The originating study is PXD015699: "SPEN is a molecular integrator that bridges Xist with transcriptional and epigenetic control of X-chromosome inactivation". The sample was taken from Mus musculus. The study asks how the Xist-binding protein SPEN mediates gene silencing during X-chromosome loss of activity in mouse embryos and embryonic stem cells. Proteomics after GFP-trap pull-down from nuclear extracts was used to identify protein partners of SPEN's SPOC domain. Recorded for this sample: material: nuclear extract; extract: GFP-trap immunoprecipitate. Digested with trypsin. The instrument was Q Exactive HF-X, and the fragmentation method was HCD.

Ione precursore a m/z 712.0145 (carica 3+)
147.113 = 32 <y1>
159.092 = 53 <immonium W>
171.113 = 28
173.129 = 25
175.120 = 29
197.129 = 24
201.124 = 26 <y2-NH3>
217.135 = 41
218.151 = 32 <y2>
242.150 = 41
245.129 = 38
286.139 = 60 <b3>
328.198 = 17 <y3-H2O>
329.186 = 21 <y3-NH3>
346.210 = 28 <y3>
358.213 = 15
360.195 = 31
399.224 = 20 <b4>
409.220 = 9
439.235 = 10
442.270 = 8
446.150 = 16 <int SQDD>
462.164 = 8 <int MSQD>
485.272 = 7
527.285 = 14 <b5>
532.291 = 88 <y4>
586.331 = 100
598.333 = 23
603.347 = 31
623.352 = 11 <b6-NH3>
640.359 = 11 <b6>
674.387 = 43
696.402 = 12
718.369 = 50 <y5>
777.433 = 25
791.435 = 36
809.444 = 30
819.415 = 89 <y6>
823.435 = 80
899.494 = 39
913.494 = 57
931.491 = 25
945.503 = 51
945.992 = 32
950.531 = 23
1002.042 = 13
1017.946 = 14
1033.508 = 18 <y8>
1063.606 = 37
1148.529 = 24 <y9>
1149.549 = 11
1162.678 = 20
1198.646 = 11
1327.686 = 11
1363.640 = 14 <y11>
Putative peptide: GDILQIMSQDDVTWWQAK
Reliability: 99%
Also possible: -
Mass error: +0.7 ppm; Explained intensity: 38%; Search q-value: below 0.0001; Protein match: MAGUK p55 subfamily member 7 (Mpp7, Q8BVD5); Residues: 259-276; Species: Mus musculus; Stretches of unproven order: G1-I3, S8-Q9, D11-V12